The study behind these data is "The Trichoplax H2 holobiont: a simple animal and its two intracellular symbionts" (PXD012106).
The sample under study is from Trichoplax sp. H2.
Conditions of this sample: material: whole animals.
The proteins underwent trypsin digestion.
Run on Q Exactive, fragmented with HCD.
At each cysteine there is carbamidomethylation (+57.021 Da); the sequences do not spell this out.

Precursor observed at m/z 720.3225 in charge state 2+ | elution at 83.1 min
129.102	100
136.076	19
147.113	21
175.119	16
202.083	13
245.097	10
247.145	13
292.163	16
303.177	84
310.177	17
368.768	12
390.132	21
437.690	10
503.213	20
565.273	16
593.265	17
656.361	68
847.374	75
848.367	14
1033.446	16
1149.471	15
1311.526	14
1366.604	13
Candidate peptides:
1. KYDWPATCDQR (99%)
Modified residues: only the fixed ones; Chemical formula: C62H90N18O20S; Error: +0.3 ppm; Bonds covered: 6 of 10; Order not fixed by the main ion series: P5-D9
Fragment annotation: 303.177 -> y2 | 847.374 -> y7 | 503.213 -> b8-NH3++ | 136.076 -> Imm-Y | 593.265 -> b4 | 1033.446 -> y8 | 175.119 -> y1 | 565.273 -> a4 | 292.163 -> b2 | 1311.526 -> y10